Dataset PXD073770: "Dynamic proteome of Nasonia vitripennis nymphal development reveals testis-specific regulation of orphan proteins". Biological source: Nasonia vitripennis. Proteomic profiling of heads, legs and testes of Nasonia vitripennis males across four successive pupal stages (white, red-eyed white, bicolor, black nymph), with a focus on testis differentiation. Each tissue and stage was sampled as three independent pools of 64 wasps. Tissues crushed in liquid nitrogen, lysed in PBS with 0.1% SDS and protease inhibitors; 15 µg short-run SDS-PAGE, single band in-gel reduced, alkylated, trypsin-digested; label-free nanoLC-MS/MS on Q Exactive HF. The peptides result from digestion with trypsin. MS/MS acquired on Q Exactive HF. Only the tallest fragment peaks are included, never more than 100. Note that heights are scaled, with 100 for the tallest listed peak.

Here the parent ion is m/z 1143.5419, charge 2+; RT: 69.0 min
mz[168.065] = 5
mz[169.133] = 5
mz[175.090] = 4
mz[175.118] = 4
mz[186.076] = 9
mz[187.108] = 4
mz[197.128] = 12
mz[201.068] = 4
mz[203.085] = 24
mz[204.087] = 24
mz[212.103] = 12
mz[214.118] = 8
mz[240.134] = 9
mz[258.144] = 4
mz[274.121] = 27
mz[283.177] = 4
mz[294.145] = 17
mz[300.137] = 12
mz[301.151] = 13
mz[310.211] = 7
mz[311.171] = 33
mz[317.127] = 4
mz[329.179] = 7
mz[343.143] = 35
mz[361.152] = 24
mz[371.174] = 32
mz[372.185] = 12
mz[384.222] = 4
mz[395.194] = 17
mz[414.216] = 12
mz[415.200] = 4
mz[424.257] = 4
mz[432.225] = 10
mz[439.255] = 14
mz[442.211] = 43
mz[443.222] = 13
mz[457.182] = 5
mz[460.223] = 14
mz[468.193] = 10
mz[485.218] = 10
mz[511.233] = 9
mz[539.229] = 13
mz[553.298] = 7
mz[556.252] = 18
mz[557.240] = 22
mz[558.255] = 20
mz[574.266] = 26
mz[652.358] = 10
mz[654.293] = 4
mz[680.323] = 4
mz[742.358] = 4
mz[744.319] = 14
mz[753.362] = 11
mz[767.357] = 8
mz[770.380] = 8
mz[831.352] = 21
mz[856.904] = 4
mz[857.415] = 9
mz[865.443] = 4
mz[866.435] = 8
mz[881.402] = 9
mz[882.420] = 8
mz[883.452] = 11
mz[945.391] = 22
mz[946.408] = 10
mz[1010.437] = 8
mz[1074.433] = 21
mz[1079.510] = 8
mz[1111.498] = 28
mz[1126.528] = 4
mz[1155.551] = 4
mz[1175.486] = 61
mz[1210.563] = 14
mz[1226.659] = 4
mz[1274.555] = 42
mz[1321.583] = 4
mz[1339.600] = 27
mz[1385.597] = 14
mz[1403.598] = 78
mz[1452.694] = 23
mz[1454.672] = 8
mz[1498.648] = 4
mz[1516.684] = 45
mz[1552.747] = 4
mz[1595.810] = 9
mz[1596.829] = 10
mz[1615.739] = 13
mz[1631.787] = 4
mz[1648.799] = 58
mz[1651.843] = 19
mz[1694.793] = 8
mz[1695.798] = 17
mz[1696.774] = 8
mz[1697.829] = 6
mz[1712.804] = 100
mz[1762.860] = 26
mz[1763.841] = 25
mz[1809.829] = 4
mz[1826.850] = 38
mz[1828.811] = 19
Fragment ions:
| m/z | ion |
|---|---|
| 294.145 | y2 |
| 395.194 | y3 |
| 558.255 | y4 |
| 744.319 | y6 |
| 831.352 | y7 |
| 945.391 | y8 |
| 1074.433 | y9 |
| 1175.486 | y10 |
| 1274.555 | y11 |
| 1403.598 | y12 |
| 1516.684 | y13 |
| 1615.739 | y14 |
| 1712.804 | y15 |
| 856.904 | y15++ |
| 1826.850 | y16 |
| 203.085 | b2 |
| 274.121 | b3 |
| 361.152 | b4 |
| 460.223 | b5 |
| 574.266 | b6 |
| 770.380 | b8 |
| 680.323 | y6-CH4SO |
| 767.357 | y7-CH4SO |
| 881.402 | y8-CH4SO |
| 1010.437 | y9-CH4SO |
| 1210.563 | y11-CH4SO |
| 1339.600 | y12-CH4SO |
| 1385.597 | y12-H2O |
| 1498.648 | y13-H2O |
| 1648.799 | y15-CH4SO |
| 1694.793 | y15-H2O |
| 1695.798 | y15-NH3 |
| 1809.829 | y16-NH3 |
| 343.143 | b4-H2O |
| 442.211 | b5-H2O |
| 556.252 | b6-H2O |
| 557.240 | b6-NH3 |
| 654.293 | b7-NH3 |
| 753.362 | b8-NH3 |
| 865.443 | b9-H2O |
| 866.435 | b9-NH3 |
| 175.090 | a2 |
| 432.225 | a5 |
| 169.133 | int(PV-CO) |
| 187.108 | int(SV) |
| 197.128 | int(PV) |
| 212.103 | int(NP) |
| 214.118 | int(VN) |
| 240.134 | int(ASV-H2O) |
| 258.144 | int(ASV) |
| 301.151 | int(SVN) |
| 310.211 | int(PVI) |
| 311.171 | int(VNP) |
| 329.179 | int(AASV) |
| 372.185 | int(ASVN) |
| 424.257 | int(NPVI) |
| 439.255 | int(PVIE) |
Possible sequences:
1. MAASVNPVIEVTENSGEYTM(ox)K	probable, 90%
Monoisotopic mass: 2285.0555 Da
Precursor error: +6.0 ppm
Species: Nasonia vitripennis